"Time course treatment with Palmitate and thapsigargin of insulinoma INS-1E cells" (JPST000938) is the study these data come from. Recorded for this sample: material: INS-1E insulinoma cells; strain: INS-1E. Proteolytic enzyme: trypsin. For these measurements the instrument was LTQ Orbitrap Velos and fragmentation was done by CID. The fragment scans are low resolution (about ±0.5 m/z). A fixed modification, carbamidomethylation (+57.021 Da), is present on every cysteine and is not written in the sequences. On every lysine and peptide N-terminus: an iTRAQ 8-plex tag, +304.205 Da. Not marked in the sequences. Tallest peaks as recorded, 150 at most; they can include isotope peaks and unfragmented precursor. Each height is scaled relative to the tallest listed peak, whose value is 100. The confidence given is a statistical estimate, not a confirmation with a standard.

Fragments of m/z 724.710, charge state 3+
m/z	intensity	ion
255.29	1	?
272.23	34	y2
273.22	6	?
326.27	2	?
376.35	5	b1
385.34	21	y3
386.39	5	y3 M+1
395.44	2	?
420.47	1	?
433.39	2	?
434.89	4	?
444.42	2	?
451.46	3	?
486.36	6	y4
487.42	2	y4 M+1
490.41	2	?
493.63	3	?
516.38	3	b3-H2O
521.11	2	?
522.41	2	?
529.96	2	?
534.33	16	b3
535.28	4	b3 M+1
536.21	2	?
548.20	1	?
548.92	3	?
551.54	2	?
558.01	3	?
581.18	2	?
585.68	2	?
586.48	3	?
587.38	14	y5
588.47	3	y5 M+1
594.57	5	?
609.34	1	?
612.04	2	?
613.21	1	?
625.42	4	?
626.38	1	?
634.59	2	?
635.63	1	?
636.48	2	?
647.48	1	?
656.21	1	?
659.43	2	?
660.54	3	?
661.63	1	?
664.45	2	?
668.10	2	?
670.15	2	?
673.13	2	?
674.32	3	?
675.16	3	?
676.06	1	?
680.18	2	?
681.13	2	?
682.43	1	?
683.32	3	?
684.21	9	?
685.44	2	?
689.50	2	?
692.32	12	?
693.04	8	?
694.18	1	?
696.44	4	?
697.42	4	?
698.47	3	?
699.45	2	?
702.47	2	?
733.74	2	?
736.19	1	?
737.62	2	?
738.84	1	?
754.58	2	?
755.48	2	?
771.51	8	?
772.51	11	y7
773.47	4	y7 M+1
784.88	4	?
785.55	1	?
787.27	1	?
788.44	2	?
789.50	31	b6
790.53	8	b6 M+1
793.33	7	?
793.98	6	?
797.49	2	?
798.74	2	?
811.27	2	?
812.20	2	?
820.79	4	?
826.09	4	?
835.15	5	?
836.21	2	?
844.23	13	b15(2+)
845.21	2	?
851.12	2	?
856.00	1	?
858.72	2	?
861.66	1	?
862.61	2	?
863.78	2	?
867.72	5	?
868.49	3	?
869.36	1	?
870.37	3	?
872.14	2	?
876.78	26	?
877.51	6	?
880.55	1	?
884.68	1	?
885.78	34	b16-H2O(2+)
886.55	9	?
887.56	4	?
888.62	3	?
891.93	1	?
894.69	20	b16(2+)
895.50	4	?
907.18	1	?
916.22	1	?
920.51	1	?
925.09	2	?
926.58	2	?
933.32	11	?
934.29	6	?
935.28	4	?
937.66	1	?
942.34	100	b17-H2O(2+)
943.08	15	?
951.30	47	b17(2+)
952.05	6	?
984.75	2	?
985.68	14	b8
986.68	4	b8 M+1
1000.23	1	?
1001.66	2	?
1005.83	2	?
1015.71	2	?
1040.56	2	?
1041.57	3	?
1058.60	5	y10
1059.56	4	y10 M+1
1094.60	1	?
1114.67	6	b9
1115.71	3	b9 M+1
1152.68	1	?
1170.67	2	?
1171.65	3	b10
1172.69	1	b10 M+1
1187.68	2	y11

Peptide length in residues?
Residue count: 19.

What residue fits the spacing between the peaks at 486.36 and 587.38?
The distance between the peaks is 101.02, which fits the residue mass of threonine (T), 101.05.

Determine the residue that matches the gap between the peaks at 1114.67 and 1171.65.
The residue matching the gap of 56.98 is glycine (G), residue mass 57.02.

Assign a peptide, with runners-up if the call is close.
AGTPASPVEGNDGQTTLPR (prob. 0.99)

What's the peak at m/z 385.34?
m/z: 385.34 | Ion: y3 | Description: the last 3 residues (LPR), charge 1+

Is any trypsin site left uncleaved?
No.

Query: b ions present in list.
b1, b3, b6, b8, b9, b10, b15, b16 and b17.